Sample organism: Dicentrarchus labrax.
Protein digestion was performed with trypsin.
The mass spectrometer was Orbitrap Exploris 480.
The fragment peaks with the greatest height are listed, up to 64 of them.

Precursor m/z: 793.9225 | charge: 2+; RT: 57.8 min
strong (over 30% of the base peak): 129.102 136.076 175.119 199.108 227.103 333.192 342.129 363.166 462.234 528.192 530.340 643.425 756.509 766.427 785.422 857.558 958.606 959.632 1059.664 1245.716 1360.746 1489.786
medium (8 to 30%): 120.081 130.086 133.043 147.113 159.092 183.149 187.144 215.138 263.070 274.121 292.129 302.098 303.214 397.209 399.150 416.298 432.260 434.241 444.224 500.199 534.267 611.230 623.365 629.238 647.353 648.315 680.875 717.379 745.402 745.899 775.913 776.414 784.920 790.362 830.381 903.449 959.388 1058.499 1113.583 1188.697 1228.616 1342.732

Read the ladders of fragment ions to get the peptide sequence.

Precursor m/z 793.9225, charge 2+, neutral mass 1585.830 Da.

Series: y; read from: C-terminus; start: water plus a proton (19.018):
y1 175.119: +156.101 = R
y2 303.214: +128.095 = K
y3 416.298: +113.084 = L/I
y4 530.340: +114.042 = N
y5 643.425: +113.085 = L/I
y6 756.509: +113.084 = L/I
y7 857.558: +101.049 = T
y8 958.606: +101.048 = T
y10 1188.697: +230.091 = a gap consistent with E + T, or M + V
y11 1245.716: +57.019 = G
y12 1360.746: +115.030 = D
y13 1489.786: +129.040 = E
Interval from the last y ion to the full peptide (MH+): 97.05 = P

b ladder as read from the N-terminus, with a proton (1.007) as the base:
b2 227.103: +226.096 = a gap consistent with E + P
b3 342.129: +115.026 = D
b4 399.150: +57.021 = G
b5 528.192: +129.042 = E
b6 629.238: +101.046 = T

This spectrum was matched to PEDGETTTILNIKR, which has a computed mass of 1585.831 Da. The ladders do not distinguish L from I.

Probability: 0.99
Peak labels: y_1 (175.119), internal TI-CO (187.144), a_2 (199.108), internal TI (215.138), b_2 (227.103), internal EDG (302.098), y_2 (303.214), b_3 (342.129), b_4 (399.150), y_3 (416.298), a_5 (500.199), b_5 (528.192), y_4 (530.340), b_6-H2O (611.230), y_11++ (623.365), b_6 (629.238), y_5 (643.425), y_12++ (680.875), y_13++ (745.402), y_13++ M+1 (745.899), y_6 (756.509), parent-H2O++ (784.920), parent-H2O++ M+1 (785.422), y_7 (857.558), y_8 (958.606), y_10 (1188.697), y_11 (1245.716), y_12-H2O (1342.732), y_12 (1360.746), y_13 (1489.786)